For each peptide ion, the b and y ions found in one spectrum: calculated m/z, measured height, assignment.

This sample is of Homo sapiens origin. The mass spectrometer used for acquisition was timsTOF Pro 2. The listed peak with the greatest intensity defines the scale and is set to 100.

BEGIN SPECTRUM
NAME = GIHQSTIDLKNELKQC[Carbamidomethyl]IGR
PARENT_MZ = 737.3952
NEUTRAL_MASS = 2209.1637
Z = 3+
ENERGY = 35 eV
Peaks
436.230 100 "b4"
502.271 19 "y8++"
559.293 89 "y9++"
623.340 43 "y10++"
633.314 63 "y5"
668.846 20 "b12++"
679.882 100 "y11++"
737.394 80 "b7"
737.396 22 "y12++"
761.409 70 "y6"
844.462 96 "y14++"
852.421 22 "b8"
887.978 91 "y15++"
952.007 22 "y16++"
965.505 69 "b9"
1003.535 100 "y8"
1117.578 19 "y9"
1245.673 22 "y10"
END SPECTRUM

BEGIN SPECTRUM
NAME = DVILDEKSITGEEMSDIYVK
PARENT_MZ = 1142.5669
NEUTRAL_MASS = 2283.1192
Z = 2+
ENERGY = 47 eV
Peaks
522.329 100 "y4"
556.298 43 "b5"
685.340 25 "b6"
1013.551 45 "b9"
1599.793 33 "y14"
END SPECTRUM

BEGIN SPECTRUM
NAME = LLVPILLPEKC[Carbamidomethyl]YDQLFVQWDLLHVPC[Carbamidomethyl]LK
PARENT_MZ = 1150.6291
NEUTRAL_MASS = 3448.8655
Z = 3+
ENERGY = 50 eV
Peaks
420.228 26 "y3"
517.280 79 "y4"
616.349 59 "y5"
649.465 64 "b6"
704.874 28 "y11++"
753.408 31 "y6"
754.408 28 "y12++"
972.039 100 "b16++"
1344.669 64 "y21++"
1408.741 26 "y11"
END SPECTRUM

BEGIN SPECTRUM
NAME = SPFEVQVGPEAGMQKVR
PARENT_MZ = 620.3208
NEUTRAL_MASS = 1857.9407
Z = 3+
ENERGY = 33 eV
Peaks
395.224 94 "y7++"
461.203 31 "b4"
508.271 55 "y9++"
530.341 27 "y4"
536.782 55 "y10++"
560.271 74 "b5"
586.316 15 "y11++"
650.346 37 "y12++"
661.381 46 "y5"
688.330 100 "b6"
718.403 17 "y6"
787.398 27 "b7"
789.440 64 "y7"
918.483 59 "y8"
1015.535 13 "y9"
1070.515 14 "b10"
1072.557 56 "y10"
1171.625 58 "y11"
1299.684 36 "y12"
END SPECTRUM

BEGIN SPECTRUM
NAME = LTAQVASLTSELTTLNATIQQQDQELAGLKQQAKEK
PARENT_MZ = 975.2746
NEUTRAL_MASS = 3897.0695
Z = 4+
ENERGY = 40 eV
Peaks
215.139 47 "b2"
414.235 30 "b4"
513.303 50 "b5"
515.306 22 "y9++"
584.340 63 "b6"
603.346 31 "y5"
607.367 29 "y11++"
671.372 67 "b7"
735.917 18 "y13++"
784.456 33 "b8"
793.431 18 "y14++"
857.460 24 "y15++"
859.500 31 "y7"
921.489 26 "y16++"
972.536 26 "b10"
985.519 53 "y17++"
1042.061 34 "y18++"
1092.585 100 "y19++"
1101.579 42 "b11"
1128.103 10 "y20++"
1185.125 34 "y21++"
1213.726 9 "y11"
1214.663 10 "b12"
1241.667 40 "y22++"
1292.190 17 "y23++"
1315.710 9 "b13"
1342.714 38 "y24++"
1399.256 19 "y25++"
1470.828 37 "y13"
1507.294 50 "y27++"
1557.818 20 "y28++"
END SPECTRUM

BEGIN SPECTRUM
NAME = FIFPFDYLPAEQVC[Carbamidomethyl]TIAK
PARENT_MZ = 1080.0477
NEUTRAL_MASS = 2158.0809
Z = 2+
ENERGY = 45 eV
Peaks
261.160 10 "b2"
408.228 23 "b3"
505.281 7 "b4"
592.312 11 "y5"
652.349 20 "b5"
691.381 20 "y6"
767.376 12 "b6"
819.439 23 "y7"
930.440 5 "b7"
1043.524 40 "b8"
1116.572 100 "y10"
1140.576 11 "b9"
1229.656 5 "y11"
1507.746 35 "y13"
END SPECTRUM

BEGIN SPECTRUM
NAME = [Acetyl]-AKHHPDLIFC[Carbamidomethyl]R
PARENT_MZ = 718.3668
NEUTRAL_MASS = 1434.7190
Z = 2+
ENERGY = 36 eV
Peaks
335.150 30 "y2"
379.209 54 "b3"
482.218 11 "y3"
516.268 92 "b4"
595.302 30 "y4"
613.320 48 "b5"
708.386 39 "y5"
728.347 9 "b6"
823.413 18 "y6"
920.466 70 "y7"
1057.525 100 "y8"
1194.584 20 "y9"
1261.615 23 "b10"
END SPECTRUM

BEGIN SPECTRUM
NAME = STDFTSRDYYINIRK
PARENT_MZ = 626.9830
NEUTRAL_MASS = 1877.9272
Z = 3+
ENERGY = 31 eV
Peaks
304.114 53 "b3"
416.298 79 "y3"
451.182 54 "b4"
530.341 35 "y4"
552.230 16 "b5"
643.425 18 "y5"
664.359 81 "y10++"
714.883 41 "y11++"
788.418 43 "y12++"
806.488 53 "y6"
845.931 100 "y13++"
910.390 16 "b8"
969.552 59 "y7"
1073.453 59 "b9"
1084.579 15 "y8"
1236.517 37 "b10"
END SPECTRUM

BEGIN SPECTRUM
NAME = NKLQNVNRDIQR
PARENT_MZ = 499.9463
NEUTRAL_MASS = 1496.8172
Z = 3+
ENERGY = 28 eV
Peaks
243.145 27 "b2"
344.198 21 "y5++"
356.229 19 "b3"
401.220 17 "y6++"
416.262 21 "y3"
450.754 18 "y7++"
507.776 42 "y8++"
531.289 13 "y4"
571.805 40 "y9++"
628.347 100 "y10++"
662.360 3 "b11++"
692.394 19 "y11++"
697.399 24 "b6"
1082.570 4 "b9"
1195.654 9 "b10"
END SPECTRUM

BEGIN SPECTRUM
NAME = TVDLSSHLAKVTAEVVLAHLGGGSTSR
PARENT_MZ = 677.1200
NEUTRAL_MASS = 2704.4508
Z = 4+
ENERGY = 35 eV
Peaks
316.150 32 "b3"
436.223 52 "y9++"
471.741 25 "y10++"
516.266 14 "b5"
526.790 35 "b10++"
528.283 6 "y11++"
564.274 22 "y6"
576.325 13 "b11++"
577.817 33 "y12++"
603.298 6 "b6"
621.295 100 "y7"
626.848 7 "b12++"
662.367 23 "b13++"
691.873 18 "y14++"
727.392 24 "y15++"
734.379 7 "y8"
777.915 32 "y16++"
827.450 30 "y17++"
871.438 40 "y9"
882.499 27 "b17++"
918.017 7 "b18++"
924.479 11 "b9"
927.016 13 "y19++"
942.475 31 "y10"
1052.573 15 "b10"
1055.559 22 "y11"
1154.628 6 "y12"
1252.690 6 "b12"
1253.696 12 "y13"
END SPECTRUM

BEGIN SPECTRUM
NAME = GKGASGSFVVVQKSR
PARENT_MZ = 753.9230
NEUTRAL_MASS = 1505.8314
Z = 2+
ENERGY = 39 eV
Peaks
243.145 23 "b3"
262.151 51 "y2"
314.182 68 "b4"
390.246 40 "y3"
401.214 63 "b5"
458.236 100 "b6"
518.305 41 "y4"
545.268 42 "b7"
617.373 87 "y5"
692.336 62 "b8"
716.441 23 "y6"
791.405 63 "b9"
815.510 65 "y7"
890.473 11 "b10"
962.578 30 "y8"
989.541 12 "b11"
1049.610 11 "y9"
1106.632 62 "y10"
1117.600 23 "b12"
1193.664 27 "y11"
1264.701 40 "y12"
1321.722 45 "y13"
END SPECTRUM

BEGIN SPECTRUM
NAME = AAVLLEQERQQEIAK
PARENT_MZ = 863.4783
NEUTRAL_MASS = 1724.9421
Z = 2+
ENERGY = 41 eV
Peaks
218.150 34 "y2"
242.150 73 "b3"
331.234 100 "y3"
355.234 73 "b4"
460.277 33 "y4"
468.318 94 "b5"
588.335 61 "y5"
597.361 66 "b6"
716.394 69 "y6"
725.419 36 "b7"
872.495 69 "y7"
1001.537 81 "y8"
1010.563 31 "b9"
1129.596 63 "y9"
1138.621 58 "b10"
1258.639 19 "y10"
1266.680 55 "b11"
1371.723 39 "y11"
1395.723 15 "b12"
1508.807 15 "b13"
1579.844 76 "b14"
END SPECTRUM

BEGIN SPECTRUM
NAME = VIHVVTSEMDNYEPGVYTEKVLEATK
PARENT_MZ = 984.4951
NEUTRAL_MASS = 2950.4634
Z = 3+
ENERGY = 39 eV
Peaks
319.198 15 "y3"
350.219 67 "b3"
394.747 70 "y7++"
448.240 15 "y4"
449.287 57 "b4"
548.355 76 "b5"
561.324 13 "y5"
591.324 27 "y10++"
613.298 32 "b11++"
649.403 43 "b6"
660.393 12 "y6"
694.829 12 "b12++"
717.896 88 "y13++"
736.435 12 "b7"
759.351 100 "b13++"
782.417 28 "y14++"
788.488 13 "y7"
967.454 12 "b17++"
1018.578 16 "y9"
1044.004 13 "y18++"
1082.499 26 "b19++"
1108.525 28 "y19++"
1111.545 72 "b10"
1181.641 38 "y10"
1202.565 27 "y21++"
1225.588 27 "b11"
1252.099 89 "y22++"
1252.623 63 "b22++"
1301.633 12 "y23++"
1352.662 49 "b24++"
1370.163 29 "y24++"
1388.651 30 "b12"
1434.784 13 "y13"
1517.694 50 "b13"
1563.826 43 "y14"
END SPECTRUM

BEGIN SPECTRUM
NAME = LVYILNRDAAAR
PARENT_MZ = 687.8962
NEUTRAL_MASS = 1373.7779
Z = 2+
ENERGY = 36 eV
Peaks
317.193 17 "y3"
376.223 90 "b3"
388.230 100 "y4"
503.257 44 "y5"
872.535 78 "b7"
987.562 75 "b8"
999.569 17 "y9"
1200.674 17 "b11"
END SPECTRUM